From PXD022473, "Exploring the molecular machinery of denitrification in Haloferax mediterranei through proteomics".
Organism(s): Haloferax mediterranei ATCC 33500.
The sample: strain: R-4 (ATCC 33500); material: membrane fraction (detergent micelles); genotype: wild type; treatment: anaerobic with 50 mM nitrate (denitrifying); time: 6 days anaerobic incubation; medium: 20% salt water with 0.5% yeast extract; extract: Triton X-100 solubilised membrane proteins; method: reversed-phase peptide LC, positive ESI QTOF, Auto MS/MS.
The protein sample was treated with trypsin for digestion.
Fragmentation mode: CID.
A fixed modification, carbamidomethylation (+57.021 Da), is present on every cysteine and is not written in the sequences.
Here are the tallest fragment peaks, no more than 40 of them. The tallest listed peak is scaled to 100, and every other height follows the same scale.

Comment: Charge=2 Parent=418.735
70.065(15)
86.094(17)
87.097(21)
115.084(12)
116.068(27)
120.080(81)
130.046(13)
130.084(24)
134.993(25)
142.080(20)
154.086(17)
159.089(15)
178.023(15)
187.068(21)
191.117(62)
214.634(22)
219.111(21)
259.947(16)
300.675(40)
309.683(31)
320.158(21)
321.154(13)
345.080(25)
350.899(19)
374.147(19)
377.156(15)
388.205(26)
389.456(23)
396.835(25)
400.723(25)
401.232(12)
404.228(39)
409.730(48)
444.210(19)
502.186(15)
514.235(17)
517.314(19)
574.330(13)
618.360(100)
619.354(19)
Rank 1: FATLTQR
Est. probability: 70%
Other contenders: none
Observed mass: 835.455 Da
Assigned peaks:
- L/I immonium, 86.09
- F immonium, 120.08
- a2, 191.12
- b2, 219.11
- y5-H2O++, 300.68
- y5++, 309.68
- b3, 320.16
- y3, 404.23
- prec-H2O++, 409.73
- y4, 517.31
- y5, 618.36